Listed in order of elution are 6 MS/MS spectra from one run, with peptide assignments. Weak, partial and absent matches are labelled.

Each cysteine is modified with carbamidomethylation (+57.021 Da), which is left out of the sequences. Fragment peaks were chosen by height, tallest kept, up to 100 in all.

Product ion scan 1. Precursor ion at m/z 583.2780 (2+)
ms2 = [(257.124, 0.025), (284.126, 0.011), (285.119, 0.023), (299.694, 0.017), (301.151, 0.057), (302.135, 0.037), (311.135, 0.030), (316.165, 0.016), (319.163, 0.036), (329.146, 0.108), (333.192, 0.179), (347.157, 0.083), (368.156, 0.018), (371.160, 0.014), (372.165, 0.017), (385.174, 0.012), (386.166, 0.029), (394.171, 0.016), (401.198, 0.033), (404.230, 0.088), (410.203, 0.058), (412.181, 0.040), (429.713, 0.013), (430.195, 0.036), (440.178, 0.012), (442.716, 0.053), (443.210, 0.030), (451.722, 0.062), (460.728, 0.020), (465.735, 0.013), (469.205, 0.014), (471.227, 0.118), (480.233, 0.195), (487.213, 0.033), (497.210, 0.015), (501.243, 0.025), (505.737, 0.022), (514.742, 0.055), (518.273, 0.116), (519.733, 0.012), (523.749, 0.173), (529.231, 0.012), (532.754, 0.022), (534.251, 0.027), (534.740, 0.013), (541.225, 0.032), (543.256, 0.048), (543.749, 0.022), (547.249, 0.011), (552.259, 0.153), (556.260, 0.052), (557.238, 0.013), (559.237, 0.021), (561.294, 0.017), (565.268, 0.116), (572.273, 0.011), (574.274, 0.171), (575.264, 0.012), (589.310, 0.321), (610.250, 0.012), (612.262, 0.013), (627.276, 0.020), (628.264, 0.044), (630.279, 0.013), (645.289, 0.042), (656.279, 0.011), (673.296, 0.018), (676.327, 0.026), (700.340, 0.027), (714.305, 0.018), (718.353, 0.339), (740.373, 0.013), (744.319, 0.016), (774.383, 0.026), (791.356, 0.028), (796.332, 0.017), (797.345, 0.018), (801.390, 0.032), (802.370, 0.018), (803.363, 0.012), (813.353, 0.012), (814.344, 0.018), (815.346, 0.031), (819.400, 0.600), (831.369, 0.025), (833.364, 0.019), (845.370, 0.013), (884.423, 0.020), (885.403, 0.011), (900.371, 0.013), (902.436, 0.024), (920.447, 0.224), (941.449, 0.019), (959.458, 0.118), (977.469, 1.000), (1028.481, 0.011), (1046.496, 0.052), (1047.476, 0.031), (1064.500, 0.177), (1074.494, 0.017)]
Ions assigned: no ion series assigned
Interpretation: unknown
Precursor neutral mass: 1164.541 Da

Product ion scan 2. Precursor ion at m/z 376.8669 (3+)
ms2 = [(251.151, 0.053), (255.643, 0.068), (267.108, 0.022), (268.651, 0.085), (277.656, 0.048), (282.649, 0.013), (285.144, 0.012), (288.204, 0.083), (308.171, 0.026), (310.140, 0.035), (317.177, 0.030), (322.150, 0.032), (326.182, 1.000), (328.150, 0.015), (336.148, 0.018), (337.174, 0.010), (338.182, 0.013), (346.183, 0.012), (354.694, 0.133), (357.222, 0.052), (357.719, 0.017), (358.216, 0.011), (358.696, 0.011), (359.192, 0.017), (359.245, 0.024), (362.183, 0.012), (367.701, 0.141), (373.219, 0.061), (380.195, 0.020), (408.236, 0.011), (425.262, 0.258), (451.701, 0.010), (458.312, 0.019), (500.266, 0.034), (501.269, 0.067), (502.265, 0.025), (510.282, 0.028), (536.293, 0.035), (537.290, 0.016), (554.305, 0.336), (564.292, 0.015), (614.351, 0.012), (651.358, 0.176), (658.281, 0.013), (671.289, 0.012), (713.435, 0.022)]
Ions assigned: no ion series assigned
Interpretation: no peptide assigned
Precursor neutral mass: 1127.579 Da

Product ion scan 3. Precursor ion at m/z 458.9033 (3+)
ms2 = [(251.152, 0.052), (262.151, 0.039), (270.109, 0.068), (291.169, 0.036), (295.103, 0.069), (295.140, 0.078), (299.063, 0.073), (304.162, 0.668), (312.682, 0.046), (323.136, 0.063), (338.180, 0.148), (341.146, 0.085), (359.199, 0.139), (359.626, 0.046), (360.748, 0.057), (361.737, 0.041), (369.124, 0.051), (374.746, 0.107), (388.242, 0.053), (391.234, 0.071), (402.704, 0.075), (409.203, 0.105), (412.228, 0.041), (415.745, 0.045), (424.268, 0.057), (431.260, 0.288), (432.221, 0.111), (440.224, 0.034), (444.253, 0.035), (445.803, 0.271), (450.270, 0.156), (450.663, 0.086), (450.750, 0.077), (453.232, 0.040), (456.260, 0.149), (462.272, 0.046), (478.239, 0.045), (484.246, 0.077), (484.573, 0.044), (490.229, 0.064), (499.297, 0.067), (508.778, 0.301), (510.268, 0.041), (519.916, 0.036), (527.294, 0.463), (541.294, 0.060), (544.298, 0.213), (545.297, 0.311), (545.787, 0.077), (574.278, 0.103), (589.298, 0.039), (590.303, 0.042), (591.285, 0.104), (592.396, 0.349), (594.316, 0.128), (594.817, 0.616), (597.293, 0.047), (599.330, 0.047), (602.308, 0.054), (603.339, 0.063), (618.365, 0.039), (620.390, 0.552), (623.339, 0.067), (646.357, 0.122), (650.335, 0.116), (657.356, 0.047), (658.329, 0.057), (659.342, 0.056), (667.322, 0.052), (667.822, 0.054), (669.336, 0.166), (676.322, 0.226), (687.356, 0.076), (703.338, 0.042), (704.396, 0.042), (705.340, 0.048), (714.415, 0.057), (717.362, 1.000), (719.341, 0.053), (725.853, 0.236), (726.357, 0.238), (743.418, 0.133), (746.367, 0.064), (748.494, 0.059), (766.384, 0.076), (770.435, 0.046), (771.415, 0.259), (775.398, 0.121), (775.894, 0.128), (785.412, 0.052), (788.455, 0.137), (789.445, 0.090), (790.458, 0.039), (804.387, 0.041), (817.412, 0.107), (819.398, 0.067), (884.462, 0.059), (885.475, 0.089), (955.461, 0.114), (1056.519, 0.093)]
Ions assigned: 388.24 y3+, 338.18 y6++, 804.39 y7+, 402.70 y7++, 508.78 y9++, 544.30 y10++, 594.82 y11++, 623.34 y12++, 657.36 y6-H2O+, 658.33 y6-NH3+, 270.11 b3-H2O+, 341.15 b4-H2O+, 453.23 precursor-NH3+++
Interpretation: EGTAVLETADGRR
Chance of being right: 90%
Backbone bonds with an ion: 7 of 12
Protein match: Lipoprotein (MXAN_1561, Q1DC10)
Precursor neutral mass: 1373.688 Da
Residues whose order the peaks leave open: V5-L6, T8-D10, G11-R13

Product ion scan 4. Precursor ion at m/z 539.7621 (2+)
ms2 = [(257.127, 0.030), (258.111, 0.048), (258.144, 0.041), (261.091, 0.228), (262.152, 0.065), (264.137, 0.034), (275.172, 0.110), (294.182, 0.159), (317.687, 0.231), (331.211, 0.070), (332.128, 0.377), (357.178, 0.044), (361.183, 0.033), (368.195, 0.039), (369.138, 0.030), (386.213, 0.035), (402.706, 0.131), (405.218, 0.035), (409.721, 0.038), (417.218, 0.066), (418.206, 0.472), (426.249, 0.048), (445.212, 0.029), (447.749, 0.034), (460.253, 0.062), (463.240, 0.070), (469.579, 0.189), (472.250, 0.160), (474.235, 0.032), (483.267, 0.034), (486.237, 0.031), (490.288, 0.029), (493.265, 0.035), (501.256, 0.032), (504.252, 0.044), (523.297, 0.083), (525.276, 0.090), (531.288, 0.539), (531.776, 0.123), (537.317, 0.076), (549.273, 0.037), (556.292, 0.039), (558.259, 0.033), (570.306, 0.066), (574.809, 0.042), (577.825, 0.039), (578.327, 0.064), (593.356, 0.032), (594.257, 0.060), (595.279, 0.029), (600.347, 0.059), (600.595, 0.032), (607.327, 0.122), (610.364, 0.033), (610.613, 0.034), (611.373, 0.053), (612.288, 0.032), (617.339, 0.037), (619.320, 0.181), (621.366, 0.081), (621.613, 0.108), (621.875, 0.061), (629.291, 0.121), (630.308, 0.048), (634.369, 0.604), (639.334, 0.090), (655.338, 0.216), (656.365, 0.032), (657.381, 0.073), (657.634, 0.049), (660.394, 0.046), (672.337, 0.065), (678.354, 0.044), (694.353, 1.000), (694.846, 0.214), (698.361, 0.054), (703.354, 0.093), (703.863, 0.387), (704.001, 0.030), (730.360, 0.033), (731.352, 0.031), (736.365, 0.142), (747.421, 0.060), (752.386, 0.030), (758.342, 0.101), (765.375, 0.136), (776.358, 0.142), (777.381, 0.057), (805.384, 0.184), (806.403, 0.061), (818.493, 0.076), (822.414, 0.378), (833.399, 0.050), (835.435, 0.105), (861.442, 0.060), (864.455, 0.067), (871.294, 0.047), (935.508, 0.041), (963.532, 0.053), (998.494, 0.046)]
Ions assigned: no ion series assigned
Interpretation: unknown
Precursor neutral mass: 1077.510 Da
Seems to contain ions of: MEAIPPAPPR (2+), giving 261.09 b2+, 332.13 b3+, 445.21 b4+, 537.32 y5+, 634.37 y6+, 818.49 y8+

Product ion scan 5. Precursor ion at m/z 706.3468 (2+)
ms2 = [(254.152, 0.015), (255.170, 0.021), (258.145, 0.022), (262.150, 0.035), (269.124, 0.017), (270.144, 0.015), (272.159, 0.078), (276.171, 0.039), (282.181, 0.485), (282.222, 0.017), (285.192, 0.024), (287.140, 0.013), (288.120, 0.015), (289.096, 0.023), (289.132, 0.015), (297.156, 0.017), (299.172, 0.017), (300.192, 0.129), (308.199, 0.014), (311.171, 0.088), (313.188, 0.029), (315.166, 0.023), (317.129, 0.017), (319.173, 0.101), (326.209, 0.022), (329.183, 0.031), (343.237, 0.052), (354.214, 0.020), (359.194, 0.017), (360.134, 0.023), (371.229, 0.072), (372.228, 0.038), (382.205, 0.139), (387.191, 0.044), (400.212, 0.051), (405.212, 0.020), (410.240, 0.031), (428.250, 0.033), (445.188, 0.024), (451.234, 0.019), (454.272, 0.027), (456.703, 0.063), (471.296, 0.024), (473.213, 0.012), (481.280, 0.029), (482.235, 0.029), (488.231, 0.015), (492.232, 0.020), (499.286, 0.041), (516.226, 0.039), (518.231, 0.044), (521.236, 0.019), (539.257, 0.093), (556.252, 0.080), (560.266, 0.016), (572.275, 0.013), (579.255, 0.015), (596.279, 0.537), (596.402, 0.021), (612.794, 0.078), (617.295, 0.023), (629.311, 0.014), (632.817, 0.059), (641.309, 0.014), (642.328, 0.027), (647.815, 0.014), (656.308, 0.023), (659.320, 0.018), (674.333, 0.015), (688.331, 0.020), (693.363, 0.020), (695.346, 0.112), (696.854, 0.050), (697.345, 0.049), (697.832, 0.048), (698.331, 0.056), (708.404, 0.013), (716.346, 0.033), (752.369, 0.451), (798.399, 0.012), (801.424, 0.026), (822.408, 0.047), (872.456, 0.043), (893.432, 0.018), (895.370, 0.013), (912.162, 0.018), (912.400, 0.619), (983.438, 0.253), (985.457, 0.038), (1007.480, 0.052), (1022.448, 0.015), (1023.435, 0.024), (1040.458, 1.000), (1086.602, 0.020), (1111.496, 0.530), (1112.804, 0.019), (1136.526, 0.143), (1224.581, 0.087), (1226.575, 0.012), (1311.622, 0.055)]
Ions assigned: no ion series assigned
Interpretation: none found
Precursor neutral mass: 1410.679 Da

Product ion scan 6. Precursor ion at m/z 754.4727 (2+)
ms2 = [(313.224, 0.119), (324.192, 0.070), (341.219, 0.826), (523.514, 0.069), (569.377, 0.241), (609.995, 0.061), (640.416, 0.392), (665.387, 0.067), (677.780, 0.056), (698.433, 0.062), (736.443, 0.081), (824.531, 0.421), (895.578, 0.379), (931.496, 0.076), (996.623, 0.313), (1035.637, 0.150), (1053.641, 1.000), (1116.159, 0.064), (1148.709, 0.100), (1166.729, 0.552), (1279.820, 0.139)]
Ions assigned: no ion series assigned
Interpretation: not identified
Precursor neutral mass: 1506.931 Da
Seems to contain ions of: NLLLGTAALAPLLAR (2+), giving 341.22 b3+, 569.38 y5+, 640.42 y6+, 824.53 y8+, 895.58 y9+, 996.62 y10+, 1053.64 y11+, 1148.71 b12+, 1166.73 y12+

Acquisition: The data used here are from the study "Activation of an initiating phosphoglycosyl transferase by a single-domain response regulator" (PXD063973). The sample analysed here came from Myxococcus xanthus DK 1622. Digestion enzyme: trypsin. Spectra were recorded on Orbitrap Exploris 480 using HCD fragmentation.